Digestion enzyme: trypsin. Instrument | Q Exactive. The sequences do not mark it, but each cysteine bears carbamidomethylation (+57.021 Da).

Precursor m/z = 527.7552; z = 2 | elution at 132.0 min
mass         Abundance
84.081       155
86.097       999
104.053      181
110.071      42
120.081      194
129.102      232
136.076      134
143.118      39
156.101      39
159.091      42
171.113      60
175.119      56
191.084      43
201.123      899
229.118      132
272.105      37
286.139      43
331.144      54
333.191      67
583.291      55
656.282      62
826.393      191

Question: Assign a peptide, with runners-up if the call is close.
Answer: DLGICYWK (confidence 95%)

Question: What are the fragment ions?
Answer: 84.08: imm. K-NH3; 86.10: imm. L/I; 129.10: y1-H2O+; 136.08: imm. Y; 143.12: int LG-CO; 159.09: imm. W; 171.11: int LG; 201.12: a2+; 229.12: b2+; 286.14: b3+; 331.14: int GIC; 333.19: y2+; 656.28: y4+; 826.39: y6+

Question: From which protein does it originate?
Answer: Acireductone dioxygenase (THAPSDRAFT_37443, B8CCB2, Thalassiosira pseudonana), residues 43 to 50.

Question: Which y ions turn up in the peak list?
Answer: y2, y4 and y6.